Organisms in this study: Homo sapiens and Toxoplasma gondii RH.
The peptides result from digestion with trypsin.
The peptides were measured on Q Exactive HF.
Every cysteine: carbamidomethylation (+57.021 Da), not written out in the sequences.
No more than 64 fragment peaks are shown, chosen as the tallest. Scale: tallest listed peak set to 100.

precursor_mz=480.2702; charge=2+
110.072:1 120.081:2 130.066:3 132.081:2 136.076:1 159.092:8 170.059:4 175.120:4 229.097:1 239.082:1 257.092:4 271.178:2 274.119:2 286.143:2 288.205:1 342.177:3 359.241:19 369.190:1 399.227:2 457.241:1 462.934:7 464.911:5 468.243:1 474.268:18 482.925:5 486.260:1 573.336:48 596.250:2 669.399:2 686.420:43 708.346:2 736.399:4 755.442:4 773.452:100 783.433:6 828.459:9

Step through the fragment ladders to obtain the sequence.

The precursor m/z of 480.2702 at charge 2+ translates to a neutral mass of 958.526 Da.

Beginning at water plus a proton (19.018), read the y ions from the C-terminus:
y1 175.120: +156.102 = R
y2 288.205: +113.085 = L/I
y3 359.241: +71.036 = A
y4 474.268: +115.027 = D
y5 573.336: +99.068 = V
y6 686.420: +113.084 = L/I
y7 773.452: +87.032 = S
Subtract the last y ion from the whole peptide (MH+): 186.08 = W

The peptide that matches is WSIVDALR, with a calculated mass of 958.524 Da. The ladders do not distinguish L from I.

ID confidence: very strong, 99%
Assignments: 773.452 (y7), 573.336 (y5), 686.420 (y6), 359.241 (y3), 474.268 (y4), 159.092 (W immonium), 175.120 (y1), 755.442 (y7-H2O), 274.119 (b2), 399.227 (IVDA internal), 271.178 (y2-NH3), 669.399 (y6-NH3), 288.205 (y2), 457.241 (y4-NH3), 369.190 (b3-H2O)